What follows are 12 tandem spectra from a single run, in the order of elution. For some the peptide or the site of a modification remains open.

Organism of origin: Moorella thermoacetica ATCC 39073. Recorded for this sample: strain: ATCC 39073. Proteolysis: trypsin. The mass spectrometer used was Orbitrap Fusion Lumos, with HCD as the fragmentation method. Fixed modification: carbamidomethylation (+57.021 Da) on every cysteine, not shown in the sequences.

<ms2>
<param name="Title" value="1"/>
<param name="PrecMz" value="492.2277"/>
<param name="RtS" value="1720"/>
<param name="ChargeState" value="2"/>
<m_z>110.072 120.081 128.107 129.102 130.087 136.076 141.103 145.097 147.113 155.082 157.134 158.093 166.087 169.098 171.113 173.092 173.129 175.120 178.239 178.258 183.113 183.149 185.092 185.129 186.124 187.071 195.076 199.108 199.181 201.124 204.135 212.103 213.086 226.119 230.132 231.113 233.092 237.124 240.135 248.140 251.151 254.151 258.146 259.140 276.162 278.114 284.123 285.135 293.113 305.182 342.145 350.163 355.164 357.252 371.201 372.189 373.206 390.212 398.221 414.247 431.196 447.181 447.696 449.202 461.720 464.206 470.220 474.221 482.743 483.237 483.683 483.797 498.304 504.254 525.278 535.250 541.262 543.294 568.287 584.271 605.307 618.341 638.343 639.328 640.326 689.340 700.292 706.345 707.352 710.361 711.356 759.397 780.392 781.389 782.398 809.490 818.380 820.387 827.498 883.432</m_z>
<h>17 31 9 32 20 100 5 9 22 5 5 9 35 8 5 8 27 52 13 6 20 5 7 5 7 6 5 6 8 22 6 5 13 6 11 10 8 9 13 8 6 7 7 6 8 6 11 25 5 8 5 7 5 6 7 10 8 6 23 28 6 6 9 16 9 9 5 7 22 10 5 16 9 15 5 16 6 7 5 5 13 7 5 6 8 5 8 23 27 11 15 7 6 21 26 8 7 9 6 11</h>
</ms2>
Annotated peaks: 166.09 [y1], 237.12 [y2], 449.20 [y4], 706.35 [y6], 820.39 [y7], 278.11 [b2], 535.25 [b4], 818.38 [b7], 431.20 [y4-H2O], 284.12 [internal PDA], 372.19 [internal NKE], 120.08 [imm. F], 136.08 [imm. Y]
Best candidate: YNKEPDAF
Probability correct: 40%

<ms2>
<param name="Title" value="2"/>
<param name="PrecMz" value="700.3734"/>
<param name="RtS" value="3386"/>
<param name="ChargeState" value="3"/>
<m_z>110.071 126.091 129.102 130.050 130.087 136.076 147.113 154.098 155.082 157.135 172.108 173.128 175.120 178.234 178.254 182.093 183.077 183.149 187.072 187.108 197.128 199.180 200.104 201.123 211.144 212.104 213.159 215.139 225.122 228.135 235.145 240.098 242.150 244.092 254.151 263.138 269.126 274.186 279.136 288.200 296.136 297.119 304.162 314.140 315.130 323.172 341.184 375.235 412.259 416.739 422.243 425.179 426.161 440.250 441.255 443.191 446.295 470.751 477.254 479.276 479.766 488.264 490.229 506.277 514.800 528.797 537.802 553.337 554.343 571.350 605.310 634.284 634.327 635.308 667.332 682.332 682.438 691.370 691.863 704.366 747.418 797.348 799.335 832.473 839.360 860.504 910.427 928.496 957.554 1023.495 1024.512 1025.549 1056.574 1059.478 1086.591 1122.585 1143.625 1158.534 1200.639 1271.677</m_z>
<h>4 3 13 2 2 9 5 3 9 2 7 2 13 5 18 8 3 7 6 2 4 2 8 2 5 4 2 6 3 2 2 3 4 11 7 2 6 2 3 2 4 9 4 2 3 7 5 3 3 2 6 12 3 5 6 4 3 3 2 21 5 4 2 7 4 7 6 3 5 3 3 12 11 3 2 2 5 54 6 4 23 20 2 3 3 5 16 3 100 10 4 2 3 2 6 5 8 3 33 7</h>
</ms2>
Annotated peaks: 175.12 [y1], 304.16 [y2], 490.23 [y4], 634.28 [y6], 797.35 [y7], 910.43 [y8], 1023.50 [y9], 1122.59 [y10], 488.26 [b8²⁺], 537.80 [b9²⁺], 225.12 [b2-H2O], 1056.57 [b9-H2O], 528.80 [b9-H2O²⁺], 215.14 [a2], 110.07 [imm. H], 136.08 [imm. Y]
Best candidate: ELKPEHLQVILYGSGEER with an M+2 precursor
Probability correct: 90%

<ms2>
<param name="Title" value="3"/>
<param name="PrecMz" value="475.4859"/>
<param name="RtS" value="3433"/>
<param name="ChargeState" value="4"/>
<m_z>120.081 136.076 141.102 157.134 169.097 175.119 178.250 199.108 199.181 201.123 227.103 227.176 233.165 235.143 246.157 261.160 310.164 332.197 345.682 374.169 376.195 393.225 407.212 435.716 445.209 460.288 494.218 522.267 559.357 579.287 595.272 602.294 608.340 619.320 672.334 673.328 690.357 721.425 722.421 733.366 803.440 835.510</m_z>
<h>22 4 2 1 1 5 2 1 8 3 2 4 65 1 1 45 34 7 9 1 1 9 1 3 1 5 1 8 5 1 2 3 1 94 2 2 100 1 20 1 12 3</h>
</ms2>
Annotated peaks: 175.12 [y1], 246.16 [y2], 733.37 [y7], 435.72 [y8²⁺], 595.27 [y11²⁺], 579.29 [b6-H2O], 120.08 [imm. F]
Best candidate: STHALSIFGDHADVMAAR
Probability correct: 80%

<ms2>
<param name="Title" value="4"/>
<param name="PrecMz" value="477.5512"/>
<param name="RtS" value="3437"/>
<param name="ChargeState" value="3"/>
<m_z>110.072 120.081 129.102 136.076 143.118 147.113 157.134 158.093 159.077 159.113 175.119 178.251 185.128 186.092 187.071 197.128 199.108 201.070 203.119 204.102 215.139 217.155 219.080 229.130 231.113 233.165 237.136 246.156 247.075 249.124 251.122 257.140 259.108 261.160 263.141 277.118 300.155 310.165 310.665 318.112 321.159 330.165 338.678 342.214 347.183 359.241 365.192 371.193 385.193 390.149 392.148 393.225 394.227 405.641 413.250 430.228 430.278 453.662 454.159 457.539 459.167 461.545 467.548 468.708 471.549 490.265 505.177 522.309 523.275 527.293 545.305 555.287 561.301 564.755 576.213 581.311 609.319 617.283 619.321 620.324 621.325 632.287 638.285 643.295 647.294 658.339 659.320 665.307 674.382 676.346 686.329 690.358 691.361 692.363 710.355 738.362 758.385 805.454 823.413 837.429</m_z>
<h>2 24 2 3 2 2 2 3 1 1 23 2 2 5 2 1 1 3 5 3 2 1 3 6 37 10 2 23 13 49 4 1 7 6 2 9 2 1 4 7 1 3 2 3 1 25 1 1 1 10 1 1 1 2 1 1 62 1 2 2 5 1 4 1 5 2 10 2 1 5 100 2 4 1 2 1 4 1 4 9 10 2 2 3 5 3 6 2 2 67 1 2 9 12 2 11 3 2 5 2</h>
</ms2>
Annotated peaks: none
Best candidate: unassigned

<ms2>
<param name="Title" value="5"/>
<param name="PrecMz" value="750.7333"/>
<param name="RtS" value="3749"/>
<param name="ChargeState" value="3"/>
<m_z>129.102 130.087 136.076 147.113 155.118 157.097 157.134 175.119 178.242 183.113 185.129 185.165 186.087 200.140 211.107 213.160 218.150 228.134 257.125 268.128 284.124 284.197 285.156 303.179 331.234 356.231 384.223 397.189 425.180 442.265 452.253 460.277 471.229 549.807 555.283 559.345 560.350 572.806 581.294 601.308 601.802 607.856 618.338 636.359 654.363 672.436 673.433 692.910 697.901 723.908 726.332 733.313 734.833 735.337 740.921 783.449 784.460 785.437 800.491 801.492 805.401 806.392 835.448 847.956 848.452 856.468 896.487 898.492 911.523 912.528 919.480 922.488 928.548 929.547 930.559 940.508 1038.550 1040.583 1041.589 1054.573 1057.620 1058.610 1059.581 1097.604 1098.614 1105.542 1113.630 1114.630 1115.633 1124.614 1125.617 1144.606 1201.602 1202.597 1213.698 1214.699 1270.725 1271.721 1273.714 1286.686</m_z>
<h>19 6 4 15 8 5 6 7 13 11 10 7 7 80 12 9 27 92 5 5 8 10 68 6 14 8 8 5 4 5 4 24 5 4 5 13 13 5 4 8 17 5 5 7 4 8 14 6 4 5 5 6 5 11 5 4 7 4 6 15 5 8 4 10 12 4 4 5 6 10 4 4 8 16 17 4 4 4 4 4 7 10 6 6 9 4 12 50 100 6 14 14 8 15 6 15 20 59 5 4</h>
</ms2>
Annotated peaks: none
Best candidate: none found

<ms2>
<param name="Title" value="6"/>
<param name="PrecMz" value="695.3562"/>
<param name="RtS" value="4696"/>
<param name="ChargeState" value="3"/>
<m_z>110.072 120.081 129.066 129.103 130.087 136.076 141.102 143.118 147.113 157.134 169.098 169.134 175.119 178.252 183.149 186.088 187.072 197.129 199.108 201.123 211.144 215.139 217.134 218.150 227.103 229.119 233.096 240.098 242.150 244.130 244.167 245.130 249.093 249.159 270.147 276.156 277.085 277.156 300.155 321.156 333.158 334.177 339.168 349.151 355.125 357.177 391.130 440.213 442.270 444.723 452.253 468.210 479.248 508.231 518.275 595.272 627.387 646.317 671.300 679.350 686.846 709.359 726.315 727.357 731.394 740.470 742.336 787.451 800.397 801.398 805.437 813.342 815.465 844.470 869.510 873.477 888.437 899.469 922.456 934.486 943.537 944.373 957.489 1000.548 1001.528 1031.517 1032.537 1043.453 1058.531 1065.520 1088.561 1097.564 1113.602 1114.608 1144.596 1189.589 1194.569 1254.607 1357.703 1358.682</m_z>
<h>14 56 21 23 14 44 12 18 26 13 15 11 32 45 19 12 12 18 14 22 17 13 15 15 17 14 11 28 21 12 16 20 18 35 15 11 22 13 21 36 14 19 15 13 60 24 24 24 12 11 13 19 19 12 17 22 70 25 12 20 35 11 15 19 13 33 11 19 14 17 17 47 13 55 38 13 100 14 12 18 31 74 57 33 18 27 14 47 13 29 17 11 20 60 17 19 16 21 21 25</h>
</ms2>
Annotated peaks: 147.11 [y1], 218.15 [y2], 518.28 [y4], 888.44 [y7], 444.72 [y7²⁺], 1001.53 [y8], 1088.56 [y9], 1189.59 [y10], 1357.70 [y12], 679.35 [y12²⁺], 727.36 [b6], 129.10 [y1-H2O], 130.09 [y1-NH3], 201.12 [y2-NH3], 240.10 [b2-H2O], 355.13 [b3-H2O], 468.21 [b4-H2O], 709.36 [b6-H2O], 1065.52 [b10-H2O], 270.15 [internal PAT], 357.18 [internal QDL], 508.23 [internal PSWH], 671.30 [internal PSWHY], 742.34 [internal PSWHYA], 110.07 [imm. H], 136.08 [imm. Y]
Best candidate: EQDLQLPATSLPSWHYAK
Probability correct: 90%

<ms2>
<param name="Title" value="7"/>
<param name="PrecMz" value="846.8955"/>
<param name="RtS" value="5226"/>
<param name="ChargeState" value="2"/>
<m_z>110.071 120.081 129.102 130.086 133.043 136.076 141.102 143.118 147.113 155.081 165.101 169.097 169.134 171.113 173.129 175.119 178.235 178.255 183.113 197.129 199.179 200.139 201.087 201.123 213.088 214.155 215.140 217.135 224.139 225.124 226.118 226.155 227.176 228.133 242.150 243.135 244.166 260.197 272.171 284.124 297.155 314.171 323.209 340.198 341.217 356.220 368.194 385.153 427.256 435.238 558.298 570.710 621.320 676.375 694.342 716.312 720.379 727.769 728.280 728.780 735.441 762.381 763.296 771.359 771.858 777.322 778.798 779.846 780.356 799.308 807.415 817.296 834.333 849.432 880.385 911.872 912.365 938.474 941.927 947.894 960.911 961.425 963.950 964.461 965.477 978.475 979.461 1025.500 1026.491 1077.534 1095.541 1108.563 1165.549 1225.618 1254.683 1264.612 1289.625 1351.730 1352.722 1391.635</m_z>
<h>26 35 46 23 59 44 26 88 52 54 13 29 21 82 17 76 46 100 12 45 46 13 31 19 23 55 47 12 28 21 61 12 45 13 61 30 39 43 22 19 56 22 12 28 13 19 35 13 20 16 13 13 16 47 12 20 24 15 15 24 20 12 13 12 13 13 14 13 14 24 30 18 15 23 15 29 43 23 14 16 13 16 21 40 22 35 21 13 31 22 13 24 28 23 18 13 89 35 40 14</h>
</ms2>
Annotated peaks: 175.12 [y1], 272.17 [y2], 435.24 [y3], 621.32 [y4], 720.38 [y5], 849.43 [y6], 978.48 [y7], 1077.53 [y8], 1289.63 [y10], 243.14 [b2], 961.43 [y7-NH3], 716.31 [y11-H2O²⁺], 225.12 [b2-H2O], 385.15 [b3-H2O], 215.14 [a2], 133.04 [imm. C(cam)], 136.08 [imm. Y]
Best candidate: EICPDVEEVWYPR with an M+1 precursor
Probability correct: 99%

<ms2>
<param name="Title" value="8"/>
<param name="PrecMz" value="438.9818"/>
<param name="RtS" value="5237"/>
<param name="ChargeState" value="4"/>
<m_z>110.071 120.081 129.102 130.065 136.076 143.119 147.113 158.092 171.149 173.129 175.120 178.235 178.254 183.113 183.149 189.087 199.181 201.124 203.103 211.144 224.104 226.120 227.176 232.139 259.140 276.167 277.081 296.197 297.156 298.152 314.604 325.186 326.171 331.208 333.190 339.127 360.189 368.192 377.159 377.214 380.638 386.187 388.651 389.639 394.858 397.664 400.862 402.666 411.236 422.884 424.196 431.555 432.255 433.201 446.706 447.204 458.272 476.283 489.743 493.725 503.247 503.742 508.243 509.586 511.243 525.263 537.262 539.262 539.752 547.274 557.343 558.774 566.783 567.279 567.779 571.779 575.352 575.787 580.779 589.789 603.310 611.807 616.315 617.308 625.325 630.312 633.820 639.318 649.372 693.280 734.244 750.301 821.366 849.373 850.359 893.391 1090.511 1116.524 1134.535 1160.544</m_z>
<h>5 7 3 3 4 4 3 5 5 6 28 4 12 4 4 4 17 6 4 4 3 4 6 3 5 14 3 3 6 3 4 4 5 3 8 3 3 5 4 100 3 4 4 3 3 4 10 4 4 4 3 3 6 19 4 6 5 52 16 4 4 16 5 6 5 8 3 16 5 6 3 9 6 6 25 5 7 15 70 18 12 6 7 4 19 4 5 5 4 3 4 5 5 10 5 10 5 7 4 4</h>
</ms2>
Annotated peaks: 175.12 [y1], 276.17 [y2], 377.21 [y3], 476.28 [y4], 575.35 [y5], 227.18 [b2], 693.28 [b6], 893.39 [b8], 158.09 [y1-NH3], 259.14 [y2-NH3], 360.19 [y3-NH3], 458.27 [y4-H2O], 557.34 [y5-H2O], 296.20 [b3-H2O], 1160.54 [b11-H2O], 199.18 [a2]
Best candidate: ILSEPDTVIATVVTTR + a calcium ion in place of two protons (+37.947 Da) (site open)
Probability correct: 90%
Taxon: Moorella thermoacetica

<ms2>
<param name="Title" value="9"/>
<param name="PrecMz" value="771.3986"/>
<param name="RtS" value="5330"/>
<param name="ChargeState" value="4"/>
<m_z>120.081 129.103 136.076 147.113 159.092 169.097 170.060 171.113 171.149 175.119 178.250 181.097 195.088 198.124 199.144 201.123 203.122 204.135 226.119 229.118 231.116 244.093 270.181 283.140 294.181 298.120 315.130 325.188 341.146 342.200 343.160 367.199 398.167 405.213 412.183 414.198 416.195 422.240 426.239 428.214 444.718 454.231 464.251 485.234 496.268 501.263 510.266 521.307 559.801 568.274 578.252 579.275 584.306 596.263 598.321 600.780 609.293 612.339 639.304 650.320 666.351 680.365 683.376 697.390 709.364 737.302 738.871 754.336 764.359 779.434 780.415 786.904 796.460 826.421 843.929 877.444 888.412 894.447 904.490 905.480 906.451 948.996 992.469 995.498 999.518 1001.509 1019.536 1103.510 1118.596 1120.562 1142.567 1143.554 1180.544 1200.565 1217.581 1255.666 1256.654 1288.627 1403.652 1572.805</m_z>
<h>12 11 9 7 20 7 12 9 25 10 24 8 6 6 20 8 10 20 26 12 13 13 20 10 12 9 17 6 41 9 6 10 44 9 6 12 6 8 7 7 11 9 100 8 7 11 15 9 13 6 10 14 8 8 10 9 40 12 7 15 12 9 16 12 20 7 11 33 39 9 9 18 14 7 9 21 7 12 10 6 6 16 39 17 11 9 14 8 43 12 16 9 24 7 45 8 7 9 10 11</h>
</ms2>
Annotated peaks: 147.11 [y1], 294.18 [y2], 422.24 [y3], 521.31 [y4], 709.36 [y6], 780.42 [y7], 894.45 [y8], 995.50 [y9], 1142.57 [y10], 1255.67 [y11], 195.09 [b2], 906.45 [b9], 1019.54 [b10], 510.27 [b10²⁺], 1118.60 [b11], 559.80 [b11²⁺], 129.10 [y1-H2O], 405.21 [y3-NH3], 444.72 [b9-H2O²⁺], 1001.51 [b10-H2O], 501.26 [b10-H2O²⁺], 1143.55 [b22-NH3²⁺], 120.08 [imm. F]
Best candidate: GHTIVHSSSLVPAN[Deamidated]DPTLLFTNAGMVQFK
Probability correct: 80%
Next best: GHTIVHSSSLVPANDPTLLFTNAGMVQFK with an M+1 precursor, 10%

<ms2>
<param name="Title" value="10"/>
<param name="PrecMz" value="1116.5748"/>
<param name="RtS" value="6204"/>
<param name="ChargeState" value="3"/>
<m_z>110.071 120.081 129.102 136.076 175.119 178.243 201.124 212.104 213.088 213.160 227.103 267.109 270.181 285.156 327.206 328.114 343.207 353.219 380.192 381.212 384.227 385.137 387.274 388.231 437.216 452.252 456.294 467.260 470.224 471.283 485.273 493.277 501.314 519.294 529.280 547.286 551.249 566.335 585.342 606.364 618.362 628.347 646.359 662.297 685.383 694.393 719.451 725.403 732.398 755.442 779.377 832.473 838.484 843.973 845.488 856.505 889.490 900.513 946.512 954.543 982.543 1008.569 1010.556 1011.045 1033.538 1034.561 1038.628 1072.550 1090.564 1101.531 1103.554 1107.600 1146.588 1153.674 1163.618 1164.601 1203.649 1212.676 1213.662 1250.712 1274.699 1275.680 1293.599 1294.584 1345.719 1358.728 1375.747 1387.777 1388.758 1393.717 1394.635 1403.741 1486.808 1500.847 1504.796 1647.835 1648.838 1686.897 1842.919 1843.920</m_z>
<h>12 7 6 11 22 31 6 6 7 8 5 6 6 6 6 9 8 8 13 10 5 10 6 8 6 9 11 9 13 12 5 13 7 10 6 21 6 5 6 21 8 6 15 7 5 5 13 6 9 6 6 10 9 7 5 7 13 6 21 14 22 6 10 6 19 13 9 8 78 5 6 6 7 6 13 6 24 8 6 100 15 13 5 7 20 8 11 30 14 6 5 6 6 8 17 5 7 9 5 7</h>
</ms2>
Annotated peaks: 175.12 [y1], 388.23 [y4], 501.31 [y5], 832.47 [y8], 889.49 [y9], 946.51 [y10], 1033.54 [y11], 1090.56 [y12], 1203.65 [y13], 1274.70 [y14], 1345.72 [y15], 1842.92 [y20], 267.11 [b2], 380.19 [b3], 493.28 [b4], 606.36 [b5], 719.45 [b6], 1034.56 [b10], 1163.62 [b11], 1375.75 [b13], 1504.80 [b14], 1072.55 [b21²⁺], 845.49 [b8-H2O], 1146.59 [b11-NH3], 1358.73 [b13-NH3], 1486.81 [b14-H2O], 212.10 [internal GGP], 327.21 [internal ALAA], 328.11 [internal PDD], 385.14 [internal PDDG], 110.07 [imm. H], 136.08 [imm. Y], 1843.92 [y20 iso1]
Best candidate: EHLLIISGNGEIVEPDDGIAAIGSGGPYALAAAR with an M+1 precursor
Probability correct: 60%
Next best: EHLLIISGN[Deamidated]GEIVEPDDGIAAIGSGGPYALAAAR, 30%
Taxon: Moorella thermoacetica

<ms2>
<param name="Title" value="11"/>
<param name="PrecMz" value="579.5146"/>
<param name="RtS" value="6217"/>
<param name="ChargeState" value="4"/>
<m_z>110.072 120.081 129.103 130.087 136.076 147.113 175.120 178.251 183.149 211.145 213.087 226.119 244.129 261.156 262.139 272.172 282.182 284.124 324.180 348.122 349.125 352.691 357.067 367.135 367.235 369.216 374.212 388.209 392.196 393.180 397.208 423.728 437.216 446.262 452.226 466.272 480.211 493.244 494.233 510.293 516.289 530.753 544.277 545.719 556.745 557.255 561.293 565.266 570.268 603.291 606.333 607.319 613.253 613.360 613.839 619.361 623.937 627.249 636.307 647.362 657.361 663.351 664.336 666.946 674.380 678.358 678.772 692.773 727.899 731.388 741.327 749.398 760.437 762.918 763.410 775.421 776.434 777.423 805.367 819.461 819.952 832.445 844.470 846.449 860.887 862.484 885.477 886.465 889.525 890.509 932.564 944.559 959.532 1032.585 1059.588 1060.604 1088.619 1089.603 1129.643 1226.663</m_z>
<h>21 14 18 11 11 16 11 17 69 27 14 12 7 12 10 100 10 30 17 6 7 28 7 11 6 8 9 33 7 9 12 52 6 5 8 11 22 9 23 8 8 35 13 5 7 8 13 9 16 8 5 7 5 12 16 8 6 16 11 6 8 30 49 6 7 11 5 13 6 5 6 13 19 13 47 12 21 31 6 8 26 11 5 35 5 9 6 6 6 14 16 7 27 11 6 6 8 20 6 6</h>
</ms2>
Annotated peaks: none
Best candidate: unknown

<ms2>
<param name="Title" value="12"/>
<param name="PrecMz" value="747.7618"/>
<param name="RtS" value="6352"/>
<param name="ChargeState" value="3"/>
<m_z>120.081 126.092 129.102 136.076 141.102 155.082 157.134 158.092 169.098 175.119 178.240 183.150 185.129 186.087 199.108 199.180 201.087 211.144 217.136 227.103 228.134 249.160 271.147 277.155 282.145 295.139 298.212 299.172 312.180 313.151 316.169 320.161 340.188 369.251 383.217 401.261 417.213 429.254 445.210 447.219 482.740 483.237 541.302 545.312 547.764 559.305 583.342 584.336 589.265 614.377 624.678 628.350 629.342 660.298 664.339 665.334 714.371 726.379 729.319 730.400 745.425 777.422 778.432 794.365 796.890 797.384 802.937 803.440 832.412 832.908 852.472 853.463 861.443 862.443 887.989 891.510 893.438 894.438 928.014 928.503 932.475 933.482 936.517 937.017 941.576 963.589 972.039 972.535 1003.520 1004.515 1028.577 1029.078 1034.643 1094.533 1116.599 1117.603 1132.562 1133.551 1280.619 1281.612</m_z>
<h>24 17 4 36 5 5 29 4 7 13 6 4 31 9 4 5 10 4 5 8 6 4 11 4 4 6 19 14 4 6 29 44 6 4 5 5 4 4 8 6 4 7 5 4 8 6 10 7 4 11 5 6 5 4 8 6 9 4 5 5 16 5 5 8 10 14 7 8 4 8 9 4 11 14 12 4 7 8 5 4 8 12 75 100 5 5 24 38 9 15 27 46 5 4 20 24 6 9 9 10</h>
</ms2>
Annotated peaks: 175.12 [y1], 614.38 [y10²⁺], 745.43 [y12²⁺], 802.94 [y13²⁺], 852.47 [y14²⁺], 887.99 [y15²⁺], 936.52 [y16²⁺], 972.04 [y17²⁺], 1028.58 [y18²⁺], 185.13 [b2], 298.21 [b3], 369.25 [b4], 158.09 [y1-NH3], 157.13 [a2], 120.08 [imm. F], 803.44 [y13²⁺ iso1], 937.02 [y16²⁺ iso1], 972.54 [y17²⁺ iso1], 1029.08 [y18²⁺ iso1]
Best candidate: AIIAPAVDFDRLEEVLVITR with an M+1 precursor
Probability correct: 90%